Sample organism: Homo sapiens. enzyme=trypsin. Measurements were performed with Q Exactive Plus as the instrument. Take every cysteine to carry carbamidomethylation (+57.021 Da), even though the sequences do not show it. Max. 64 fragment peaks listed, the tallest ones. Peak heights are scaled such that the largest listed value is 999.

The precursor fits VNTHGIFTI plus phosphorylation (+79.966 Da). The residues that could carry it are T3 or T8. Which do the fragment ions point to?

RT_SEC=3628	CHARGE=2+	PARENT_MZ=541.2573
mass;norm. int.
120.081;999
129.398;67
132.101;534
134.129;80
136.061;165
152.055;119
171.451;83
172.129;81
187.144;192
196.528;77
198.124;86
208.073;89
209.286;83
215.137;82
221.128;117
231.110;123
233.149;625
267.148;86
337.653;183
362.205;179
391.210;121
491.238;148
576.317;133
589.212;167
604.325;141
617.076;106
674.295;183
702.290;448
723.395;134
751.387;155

A modification at T3 accounts for y2 at 233.149, b5 at 589.212 and b6 at 702.290, whereas one at T8 does not. Modification site T3, peptide VNT(ph)HGIFTI.

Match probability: 99%
What each peak is: {"imm(F)": 120.081, "y2": 233.149, "y1": 132.101, "b6": 702.290, "y3-18": 362.205, "b5": 589.212, "b7-98": 751.387, "b5-98": 491.238, "b6-98": 604.325, "y2-18": 215.137}